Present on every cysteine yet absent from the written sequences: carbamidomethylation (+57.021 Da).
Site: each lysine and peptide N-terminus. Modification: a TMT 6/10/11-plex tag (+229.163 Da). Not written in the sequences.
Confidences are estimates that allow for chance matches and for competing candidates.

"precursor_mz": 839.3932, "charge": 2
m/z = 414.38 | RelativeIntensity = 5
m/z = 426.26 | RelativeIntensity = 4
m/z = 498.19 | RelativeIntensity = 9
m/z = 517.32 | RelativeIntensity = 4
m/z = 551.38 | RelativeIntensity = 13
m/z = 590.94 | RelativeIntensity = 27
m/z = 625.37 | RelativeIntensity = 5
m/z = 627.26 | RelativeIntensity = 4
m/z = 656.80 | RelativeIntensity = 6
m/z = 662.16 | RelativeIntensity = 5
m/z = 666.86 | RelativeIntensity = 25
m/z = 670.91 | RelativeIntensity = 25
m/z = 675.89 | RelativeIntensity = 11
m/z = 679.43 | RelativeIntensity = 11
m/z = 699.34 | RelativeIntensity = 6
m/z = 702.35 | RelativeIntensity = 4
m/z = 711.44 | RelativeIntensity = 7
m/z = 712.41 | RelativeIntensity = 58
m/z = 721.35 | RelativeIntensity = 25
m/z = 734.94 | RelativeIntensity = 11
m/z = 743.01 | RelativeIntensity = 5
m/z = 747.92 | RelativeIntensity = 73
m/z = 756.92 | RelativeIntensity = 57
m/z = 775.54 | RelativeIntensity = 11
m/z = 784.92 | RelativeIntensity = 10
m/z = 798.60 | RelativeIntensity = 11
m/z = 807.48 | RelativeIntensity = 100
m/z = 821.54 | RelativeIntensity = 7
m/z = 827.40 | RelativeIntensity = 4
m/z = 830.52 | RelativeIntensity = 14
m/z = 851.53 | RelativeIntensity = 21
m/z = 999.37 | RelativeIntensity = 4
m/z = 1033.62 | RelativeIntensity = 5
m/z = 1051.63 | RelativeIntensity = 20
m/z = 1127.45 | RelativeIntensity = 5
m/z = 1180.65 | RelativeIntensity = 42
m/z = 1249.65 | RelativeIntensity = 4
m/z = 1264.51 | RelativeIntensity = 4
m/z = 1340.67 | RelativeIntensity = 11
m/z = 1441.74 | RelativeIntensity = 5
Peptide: ALHQGDSLECTAM[Oxidation] - 99%
Modified residues: oxidation on M13
Monoisotopic mass: 1676.7701 Da
Mass error: +1.0 ppm
Matched intensity: 66%
Cleavages seen: 9 of 12
Source protein: Coatomer subunit epsilon (COPE, O14579)
Species: Homo sapiens
Cleavage: one end was not made by the enzyme
Residues whose order the peaks leave open: A1-L2, G5-D6, S7-L8
Fragment ions: 747.92 b12-H2O++ | 712.41 b11-H2O++ | 756.92 b12++ | 1180.65 b9 | 590.94 b9++ | 721.35 b11++ | 670.91 b10++ | 851.53 b6 | 1051.63 b8 | 830.52 p-H2O++ | 551.38 b3 | 1340.67 b10 | 679.43 b4 | 498.19 y4 | 1441.74 b11 | 1033.62 b8-H2O | 1127.45 y10 | 414.38 b2 | 1264.51 y11 | 426.26 b6++ | 999.37 y9 | 627.26 y5 | 827.40 y7

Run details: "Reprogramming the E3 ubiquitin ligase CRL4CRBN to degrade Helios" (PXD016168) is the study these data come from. The origin of the sample is Homo sapiens. Conditions of this sample: run type: fraction series; strain: Jurkat; material: cells; health: T-cell acute lymphoblastic leukemia cell line; time: 4 hours; tmt channels: vehicle (DMSO) x3, ALV1 1 µM, ALV2 1 µM; fraction: 10. enzyme=trypsin. Peptides were fragmented with CID and the spectra were recorded on Orbitrap Fusion Lumos. Low-resolution MS/MS; allow 0.5 m/z on fragment masses.